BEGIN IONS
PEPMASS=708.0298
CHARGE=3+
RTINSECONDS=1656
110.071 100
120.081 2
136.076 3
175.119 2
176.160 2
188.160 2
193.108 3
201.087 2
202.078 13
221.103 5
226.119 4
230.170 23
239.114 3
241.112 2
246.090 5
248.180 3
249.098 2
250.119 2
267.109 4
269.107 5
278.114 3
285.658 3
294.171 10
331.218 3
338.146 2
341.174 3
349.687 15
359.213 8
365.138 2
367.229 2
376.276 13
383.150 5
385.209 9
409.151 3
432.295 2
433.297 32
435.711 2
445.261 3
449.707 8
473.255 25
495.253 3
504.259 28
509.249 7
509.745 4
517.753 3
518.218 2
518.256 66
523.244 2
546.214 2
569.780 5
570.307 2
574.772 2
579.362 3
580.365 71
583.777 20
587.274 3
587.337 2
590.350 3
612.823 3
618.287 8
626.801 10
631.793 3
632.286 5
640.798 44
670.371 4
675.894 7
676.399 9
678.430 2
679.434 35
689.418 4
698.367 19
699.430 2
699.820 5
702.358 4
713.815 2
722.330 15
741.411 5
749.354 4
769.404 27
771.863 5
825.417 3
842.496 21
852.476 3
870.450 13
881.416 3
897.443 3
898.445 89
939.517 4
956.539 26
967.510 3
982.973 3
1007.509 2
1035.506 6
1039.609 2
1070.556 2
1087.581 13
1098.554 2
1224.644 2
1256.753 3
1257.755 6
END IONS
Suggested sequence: [+229.1629]-ENPQAEHMNYVFGK[+229.1629]
How sure: 99%
Elemental formula: C89[13C]8H146N22[15N]2O27S; Calculated mass: 2121.0719 Da; Bonds covered: 13 of 13; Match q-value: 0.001; From protein: Phenylacetic acid degradation bifunctional protein PaaZ (paaZ, A0A411DSJ9); Location: 794-807; Observed mass: 2121.068 Da; Order not shown by the fragments: none
Peak annotations:
y1: 376.276
y2: 433.297
y3: 580.365
y4: 679.434
y5: 842.496
y6: 956.539
y7: 1087.581
y8: 1224.644
y8^2+: 612.823
y12^2+: 825.417
b1: 359.213
b2: 473.255
b3: 570.307
b4: 698.367
b5: 769.404
b6: 898.445
b7: 1035.506
b7^2+: 518.256
b8^2+: 583.777
b9^2+: 640.798
b10^2+: 722.330
b11^2+: 771.863
y6-NH3: 939.517
y7-NH3: 1070.556
b6-NH3: 881.416
b7-H2O^2+: 509.249
b7-NH3^2+: 509.745
b8-H2O^2+: 574.772
b9-H2O^2+: 631.793
b9-NH3^2+: 632.286
b10-NH3^2+: 713.815
a1: 331.218
a2: 445.261
a4: 670.371
a5: 741.411
a6: 870.450
a7: 1007.509
precursor-NH3^3+: 702.358
int AE: 201.087
int PQ: 226.119
int EH-CO: 239.114
int HM-CO: 241.112
int MN: 246.090
int EH-H2O: 249.098
int NY-CO: 250.119
int EH: 267.109
int HM: 269.107
int NY: 278.114
int AEH: 338.146
int HMN: 383.150
int MNY: 409.151
int HMNY: 546.214
H immonium: 110.071
F immonium: 120.081
Y immonium: 136.076
whole tag: 230.170

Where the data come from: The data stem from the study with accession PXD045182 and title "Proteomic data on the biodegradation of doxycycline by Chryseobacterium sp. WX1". The sample was taken from Chryseobacterium sp. P567. Sample details: strain: WX1; material: cells; time: 24 h; medium: doxycycline degradation medium. Digested with trypsin. MS instrument: Orbitrap Exploris 480 | fragmentation: HCD.